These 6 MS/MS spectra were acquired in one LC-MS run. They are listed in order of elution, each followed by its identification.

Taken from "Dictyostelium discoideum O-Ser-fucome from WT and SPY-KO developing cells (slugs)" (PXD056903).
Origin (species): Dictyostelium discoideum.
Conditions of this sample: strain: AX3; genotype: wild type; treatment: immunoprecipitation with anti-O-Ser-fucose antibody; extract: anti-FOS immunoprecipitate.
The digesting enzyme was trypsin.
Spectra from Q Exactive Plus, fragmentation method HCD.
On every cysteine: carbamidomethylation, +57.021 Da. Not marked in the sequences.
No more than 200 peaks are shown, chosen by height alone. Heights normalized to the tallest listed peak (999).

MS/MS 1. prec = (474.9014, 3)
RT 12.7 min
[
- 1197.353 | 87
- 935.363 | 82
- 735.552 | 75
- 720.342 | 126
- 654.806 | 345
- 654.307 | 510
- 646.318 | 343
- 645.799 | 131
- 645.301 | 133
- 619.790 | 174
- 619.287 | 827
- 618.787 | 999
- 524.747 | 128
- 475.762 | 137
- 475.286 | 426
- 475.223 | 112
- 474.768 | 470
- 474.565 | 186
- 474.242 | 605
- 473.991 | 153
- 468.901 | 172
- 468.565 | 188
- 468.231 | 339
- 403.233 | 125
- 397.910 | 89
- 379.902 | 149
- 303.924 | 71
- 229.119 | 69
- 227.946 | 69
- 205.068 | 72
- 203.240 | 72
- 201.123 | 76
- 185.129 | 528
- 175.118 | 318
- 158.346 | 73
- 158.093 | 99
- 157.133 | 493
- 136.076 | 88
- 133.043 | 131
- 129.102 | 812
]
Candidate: IATSCNKNEVER picked at isotope +2
Match probability: 99%
Mods: only the fixed ones; Matched intensity: 61%; Bonds covered: 6 of 11
Labelled peaks: 175.118: y1 | 403.233: y3 | 646.318: y5 | 524.747: y8²⁺ | 618.787: y10²⁺ | 654.307: y11²⁺ | 185.129: b2 | 158.093: y1-NH3 | 645.301: y11-H2O²⁺ | 157.133: a2 | 468.231: parent-H2O³⁺ | 201.123: EV-CO internal | 229.119: EV internal | 133.043: Imm-C(cam) | 468.565: parent-H2O³⁺ M+1 | 468.901: parent-H2O³⁺ M+2 | 619.287: y10²⁺ M+1 | 619.790: y10²⁺ M+2 | 645.799: y11-H2O²⁺ M+1 | 654.806: y11²⁺ M+1

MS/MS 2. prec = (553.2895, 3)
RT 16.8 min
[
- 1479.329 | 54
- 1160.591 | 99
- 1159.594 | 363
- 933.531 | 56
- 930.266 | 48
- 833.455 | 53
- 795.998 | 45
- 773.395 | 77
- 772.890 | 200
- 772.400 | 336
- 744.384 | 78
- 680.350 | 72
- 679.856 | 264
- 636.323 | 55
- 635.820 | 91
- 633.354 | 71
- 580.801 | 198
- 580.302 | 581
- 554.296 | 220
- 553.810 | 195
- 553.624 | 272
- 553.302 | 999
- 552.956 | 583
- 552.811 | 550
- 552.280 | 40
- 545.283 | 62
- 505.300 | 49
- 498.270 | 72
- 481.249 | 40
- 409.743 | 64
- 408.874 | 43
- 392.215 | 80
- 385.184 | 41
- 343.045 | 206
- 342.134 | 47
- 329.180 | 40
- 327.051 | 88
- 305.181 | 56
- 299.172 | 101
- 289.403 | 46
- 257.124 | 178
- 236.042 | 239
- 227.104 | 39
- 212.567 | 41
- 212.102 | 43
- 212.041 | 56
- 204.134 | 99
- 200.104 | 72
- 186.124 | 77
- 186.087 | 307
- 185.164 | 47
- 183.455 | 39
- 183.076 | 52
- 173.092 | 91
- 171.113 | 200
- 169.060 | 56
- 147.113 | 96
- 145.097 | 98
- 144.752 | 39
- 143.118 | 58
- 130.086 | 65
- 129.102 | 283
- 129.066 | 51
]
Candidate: IGQAQPEDGKQISTGK picked at isotope +1
Match probability: 99%
Mods: none; Matched intensity: 52%; Bonds covered: 11 of 15
Labelled peaks: 147.113: y1 | 204.134: y2 | 305.181: y3 | 392.215: y4 | 505.300: y5 | 633.354: y6 | 409.743: y8²⁺ | 1159.594: y11 | 580.302: y11²⁺ | 679.856: y13²⁺ | 772.400: y15²⁺ | 171.113: b2 | 299.172: b3 | 498.270: b5 | 129.102: y1-H2O | 130.086: y1-NH3 | 186.124: y2-H2O | 635.820: y12-NH3²⁺ | 481.249: b5-NH3 | 143.118: a2 | 552.956: parent³⁺ | 186.087: GQ internal | 200.104: QA internal | 227.104: PE internal | 257.124: GQA internal | 329.180: QIS internal | 385.184: GQAQ internal | 580.801: y11²⁺ M+1 | 636.323: y12-NH3²⁺ M+1 | 1160.591: y11 M+1

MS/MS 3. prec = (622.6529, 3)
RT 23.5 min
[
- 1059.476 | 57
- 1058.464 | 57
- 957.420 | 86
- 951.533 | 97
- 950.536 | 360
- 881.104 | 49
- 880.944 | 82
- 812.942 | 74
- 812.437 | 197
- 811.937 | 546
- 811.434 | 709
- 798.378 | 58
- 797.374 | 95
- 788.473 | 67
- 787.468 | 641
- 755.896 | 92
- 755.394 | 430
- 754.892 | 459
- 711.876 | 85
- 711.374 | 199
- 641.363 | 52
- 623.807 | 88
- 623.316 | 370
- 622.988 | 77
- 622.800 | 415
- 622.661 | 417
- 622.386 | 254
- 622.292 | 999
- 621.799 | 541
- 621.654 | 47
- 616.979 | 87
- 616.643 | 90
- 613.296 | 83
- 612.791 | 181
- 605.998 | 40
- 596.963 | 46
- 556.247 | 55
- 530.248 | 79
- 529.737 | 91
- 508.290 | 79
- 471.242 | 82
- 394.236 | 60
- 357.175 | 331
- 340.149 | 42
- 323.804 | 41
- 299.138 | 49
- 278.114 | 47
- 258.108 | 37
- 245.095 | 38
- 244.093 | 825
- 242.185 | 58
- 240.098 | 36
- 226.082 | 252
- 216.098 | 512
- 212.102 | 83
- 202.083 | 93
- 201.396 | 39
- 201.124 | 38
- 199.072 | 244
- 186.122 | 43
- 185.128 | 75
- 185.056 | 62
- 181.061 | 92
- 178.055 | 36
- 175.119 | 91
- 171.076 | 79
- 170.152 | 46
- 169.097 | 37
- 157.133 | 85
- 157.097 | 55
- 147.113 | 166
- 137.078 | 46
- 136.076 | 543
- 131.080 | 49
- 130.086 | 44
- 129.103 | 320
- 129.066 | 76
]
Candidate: NELSGNSNVYPNSTLKK picked at isotope +1
Match probability: 90%
Mods: none; Matched intensity: 57%; Bonds covered: 6 of 16
Labelled peaks: 147.113: y1 | 787.468: y7 | 394.236: y7²⁺ | 950.536: y8 | 711.374: y13²⁺ | 754.892: y14²⁺ | 811.434: y15²⁺ | 244.093: b2 | 357.175: b3 | 129.103: y1-H2O | 130.086: y1-NH3 | 226.082: b2-H2O | 340.149: b3-NH3 | 216.098: a2 | 616.643: parent-NH3³⁺ | 201.124: LS internal | 202.083: NS internal | 212.102: PN internal | 242.185: LK internal | 641.363: PNSTLK internal | 136.076: Imm-Y | 137.078: Imm-Y M+1 | 245.095: b2 M+1 | 616.979: parent-NH3³⁺ M+1 | 711.876: y13²⁺ M+1 | 755.394: y14²⁺ M+1 | 755.896: y14²⁺ M+2 | 788.473: y7 M+1 | 811.937: y15²⁺ M+1 | 812.437: y15²⁺ M+2 | 812.942: y15²⁺ M+3 | 951.533: y8 M+1

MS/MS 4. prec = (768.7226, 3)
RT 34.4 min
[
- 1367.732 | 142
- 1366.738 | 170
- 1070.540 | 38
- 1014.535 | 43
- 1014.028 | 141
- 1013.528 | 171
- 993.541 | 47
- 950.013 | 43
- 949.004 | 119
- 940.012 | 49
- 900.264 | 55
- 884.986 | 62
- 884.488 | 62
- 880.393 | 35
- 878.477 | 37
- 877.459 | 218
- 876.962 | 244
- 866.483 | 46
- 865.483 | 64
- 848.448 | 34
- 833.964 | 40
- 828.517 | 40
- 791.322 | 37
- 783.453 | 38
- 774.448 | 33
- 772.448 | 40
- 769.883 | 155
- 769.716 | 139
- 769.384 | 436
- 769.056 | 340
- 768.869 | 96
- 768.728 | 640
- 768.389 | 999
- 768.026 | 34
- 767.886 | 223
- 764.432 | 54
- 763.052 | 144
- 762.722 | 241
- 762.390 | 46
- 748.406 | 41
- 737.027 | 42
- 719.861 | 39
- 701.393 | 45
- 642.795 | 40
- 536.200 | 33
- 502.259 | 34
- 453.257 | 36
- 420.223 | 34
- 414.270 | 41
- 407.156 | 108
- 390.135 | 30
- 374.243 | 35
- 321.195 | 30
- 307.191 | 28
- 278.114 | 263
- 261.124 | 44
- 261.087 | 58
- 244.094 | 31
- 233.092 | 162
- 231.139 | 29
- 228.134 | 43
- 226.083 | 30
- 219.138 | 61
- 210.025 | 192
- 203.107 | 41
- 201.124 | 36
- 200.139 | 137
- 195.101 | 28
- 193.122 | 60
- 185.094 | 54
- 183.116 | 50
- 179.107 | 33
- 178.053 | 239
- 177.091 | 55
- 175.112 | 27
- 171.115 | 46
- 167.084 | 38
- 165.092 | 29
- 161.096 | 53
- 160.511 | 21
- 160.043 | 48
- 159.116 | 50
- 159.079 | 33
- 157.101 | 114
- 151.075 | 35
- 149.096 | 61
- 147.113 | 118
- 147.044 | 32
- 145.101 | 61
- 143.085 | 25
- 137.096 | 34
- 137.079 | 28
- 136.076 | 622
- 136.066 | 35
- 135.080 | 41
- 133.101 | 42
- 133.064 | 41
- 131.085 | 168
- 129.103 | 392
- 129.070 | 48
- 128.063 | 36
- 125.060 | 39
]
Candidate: YNEETTAKPYIQTYNINLK picked at isotope +1
Match probability: 99%
Mods: none; Matched intensity: 60%; Bonds covered: 10 of 18
Labelled peaks: 147.113: y1 | 374.243: y3 | 764.432: y6 | 865.483: y7 | 993.541: y8 | 1366.738: y11 | 833.964: y14²⁺ | 884.488: y15²⁺ | 949.004: y16²⁺ | 1013.528: y17²⁺ | 278.114: b2 | 407.156: b3 | 536.200: b4 | 129.103: y1-H2O | 848.448: y7-NH3 | 940.012: y16-H2O²⁺ | 261.087: b2-NH3 | 390.135: b3-NH3 | 791.322: b7-H2O | 762.390: parent-H2O³⁺ | 762.722: parent-NH3³⁺ | 768.389: parent³⁺ | 200.139: AK internal | 226.083: NE-H2O internal | 228.134: NI internal | 244.094: NE internal | 261.124: PY internal | 136.076: Imm-Y | 137.079: Imm-Y M+1 | 763.052: parent-NH3³⁺ M+1 | 768.728: parent³⁺ M+1 | 769.056: parent³⁺ M+2 | 769.384: parent³⁺ M+3 | 866.483: y7 M+1 | 884.986: y15²⁺ M+1 | 1014.028: y17²⁺ M+1 | 1014.535: y17²⁺ M+2 | 1367.732: y11 M+1

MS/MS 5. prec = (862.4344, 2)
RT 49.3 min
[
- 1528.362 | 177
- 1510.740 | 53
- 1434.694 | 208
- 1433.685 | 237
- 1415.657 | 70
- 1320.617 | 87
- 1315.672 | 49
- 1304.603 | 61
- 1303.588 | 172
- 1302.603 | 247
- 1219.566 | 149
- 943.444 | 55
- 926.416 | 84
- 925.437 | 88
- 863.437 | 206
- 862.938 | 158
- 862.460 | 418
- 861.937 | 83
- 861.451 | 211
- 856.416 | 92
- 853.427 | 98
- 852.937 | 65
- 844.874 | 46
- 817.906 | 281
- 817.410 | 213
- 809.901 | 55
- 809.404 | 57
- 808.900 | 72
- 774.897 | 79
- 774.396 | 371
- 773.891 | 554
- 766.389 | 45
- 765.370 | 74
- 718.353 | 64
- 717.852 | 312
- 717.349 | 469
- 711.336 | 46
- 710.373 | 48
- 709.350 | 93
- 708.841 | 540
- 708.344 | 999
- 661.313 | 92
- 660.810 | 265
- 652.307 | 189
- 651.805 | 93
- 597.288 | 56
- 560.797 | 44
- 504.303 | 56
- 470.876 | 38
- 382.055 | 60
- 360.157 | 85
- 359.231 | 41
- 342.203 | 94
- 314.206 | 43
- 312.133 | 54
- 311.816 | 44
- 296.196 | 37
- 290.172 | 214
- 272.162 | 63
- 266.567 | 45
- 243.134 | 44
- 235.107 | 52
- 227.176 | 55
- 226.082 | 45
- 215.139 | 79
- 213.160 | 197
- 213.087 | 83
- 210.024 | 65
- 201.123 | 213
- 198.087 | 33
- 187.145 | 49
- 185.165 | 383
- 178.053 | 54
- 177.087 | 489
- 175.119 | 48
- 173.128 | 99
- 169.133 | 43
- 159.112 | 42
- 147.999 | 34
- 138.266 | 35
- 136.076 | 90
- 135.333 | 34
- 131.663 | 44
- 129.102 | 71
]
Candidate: VLENGTNQSFETLLSA picked at isotope +1
Match probability: 99%
Mods: none; Matched intensity: 29%; Bonds covered: 8 of 15
Labelled peaks: 177.087: y2 | 290.172: y3 | 504.303: y5 | 213.160: b2 | 342.203: b3 | 856.416: b8 | 943.444: b9 | 1219.566: b11 | 1320.617: b12 | 1433.685: b13 | 272.162: y3-H2O | 597.288: b6-NH3 | 711.336: b7-NH3 | 925.437: b9-H2O | 926.416: b9-NH3 | 1302.603: b12-H2O | 1303.588: b12-NH3 | 185.165: a2 | 314.206: a3 | 852.937: parent-H2O²⁺ | 853.427: parent-NH3²⁺ | 861.937: parent²⁺ | 1304.603: b12-NH3 M+1 | 1434.694: b13 M+1

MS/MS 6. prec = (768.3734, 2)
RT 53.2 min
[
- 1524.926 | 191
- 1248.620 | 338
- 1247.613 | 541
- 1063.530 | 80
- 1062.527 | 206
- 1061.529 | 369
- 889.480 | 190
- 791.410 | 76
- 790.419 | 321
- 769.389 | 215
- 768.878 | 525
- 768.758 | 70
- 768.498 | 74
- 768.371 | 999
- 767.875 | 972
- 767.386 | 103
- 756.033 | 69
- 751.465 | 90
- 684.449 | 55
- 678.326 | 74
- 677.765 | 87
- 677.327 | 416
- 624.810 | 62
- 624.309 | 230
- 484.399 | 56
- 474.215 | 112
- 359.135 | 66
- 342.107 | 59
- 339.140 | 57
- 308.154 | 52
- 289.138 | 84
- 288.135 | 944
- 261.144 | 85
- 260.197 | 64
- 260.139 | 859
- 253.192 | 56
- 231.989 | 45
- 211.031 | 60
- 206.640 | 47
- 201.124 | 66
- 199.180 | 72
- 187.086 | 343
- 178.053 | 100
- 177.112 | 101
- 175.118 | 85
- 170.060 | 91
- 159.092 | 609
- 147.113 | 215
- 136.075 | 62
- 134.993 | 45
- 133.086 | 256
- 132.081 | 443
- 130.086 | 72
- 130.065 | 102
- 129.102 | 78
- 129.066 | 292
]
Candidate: TWWGDVLGNDMLK picked at isotope +1
Match probability: 99%
Mods: none; Matched intensity: 71%; Bonds covered: 7 of 12
Labelled peaks: 147.113: y1 | 260.197: y2 | 677.327: y6 | 790.419: y7 | 889.480: y8 | 1061.529: y10 | 1247.613: y11 | 624.309: y11²⁺ | 288.135: b2 | 474.215: b3 | 129.102: y1-H2O | 130.086: y1-NH3 | 260.139: a2 | 767.875: parent²⁺ | 359.135: WGD internal | 159.092: Imm-W | 261.144: a2 M+1 | 289.138: b2 M+1 | 624.810: y11²⁺ M+1 | 678.326: y6 M+1 | 768.371: parent²⁺ M+1 | 768.878: parent²⁺ M+2 | 1062.527: y10 M+1 | 1063.530: y10 M+2 | 1248.620: y11 M+1